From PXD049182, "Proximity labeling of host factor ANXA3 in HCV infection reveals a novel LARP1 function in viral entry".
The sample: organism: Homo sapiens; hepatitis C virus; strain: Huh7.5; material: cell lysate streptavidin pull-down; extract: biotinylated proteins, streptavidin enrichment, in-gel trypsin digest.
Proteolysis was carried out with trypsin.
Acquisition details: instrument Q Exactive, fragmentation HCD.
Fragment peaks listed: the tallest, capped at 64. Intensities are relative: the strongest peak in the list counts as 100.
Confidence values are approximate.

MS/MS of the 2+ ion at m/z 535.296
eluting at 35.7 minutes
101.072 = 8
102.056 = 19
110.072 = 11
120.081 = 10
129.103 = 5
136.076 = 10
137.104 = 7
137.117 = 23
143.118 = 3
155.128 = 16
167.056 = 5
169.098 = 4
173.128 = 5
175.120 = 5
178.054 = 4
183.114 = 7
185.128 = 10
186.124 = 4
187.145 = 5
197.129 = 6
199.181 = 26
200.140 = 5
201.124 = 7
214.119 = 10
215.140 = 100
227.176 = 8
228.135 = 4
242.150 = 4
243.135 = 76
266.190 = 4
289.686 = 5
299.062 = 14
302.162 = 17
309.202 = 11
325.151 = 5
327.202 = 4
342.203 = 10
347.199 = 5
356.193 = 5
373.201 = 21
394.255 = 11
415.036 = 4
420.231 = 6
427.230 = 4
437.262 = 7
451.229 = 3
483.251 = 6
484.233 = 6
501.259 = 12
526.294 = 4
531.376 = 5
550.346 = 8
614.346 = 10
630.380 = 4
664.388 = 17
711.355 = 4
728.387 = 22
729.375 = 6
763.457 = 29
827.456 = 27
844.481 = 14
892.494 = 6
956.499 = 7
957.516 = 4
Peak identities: 101.072 -> immonium Q | 102.056 -> immonium E | 137.117 -> y1-H2O | 155.128 -> y1 | 186.124 -> int. VN-CO | 200.140 -> int. NL-CO | 214.119 -> int. VN | 215.140 -> a2 | 228.135 -> int. NL | 242.150 -> int. LQ | 243.135 -> b2 | 302.162 -> y2 | 309.202 -> y3-CH4SO | 327.202 -> int. VNL | 342.203 -> b3 | 356.193 -> int. NLQ | 373.201 -> y3 | 427.230 -> int. NLQA | 437.262 -> y4-CH4SO | 483.251 -> y4-H2O | 484.233 -> y4-NH3 | 501.259 -> y4 | 526.294 -> parent-H2O++ | 550.346 -> y5-CH4SO | 614.346 -> y5 | 664.388 -> y6-CH4SO | 711.355 -> y6-NH3 | 728.387 -> y6 | 763.457 -> y7-CH4SO | 827.456 -> y7 | 892.494 -> y8-CH4SO | 956.499 -> y8
Peptide: LEVNLQAM(+15.99)K(+8.01)
ID confidence: 0.99
Chemical formula: C39[13C]6H80N10[15N]2O15S
Intensity explained: 69%
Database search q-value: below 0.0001
Protein: Myosin-9 (MYH9, P35579)
Residues: 1558-1566
Observed mass: 1068.577 Da
Order taken from the database: none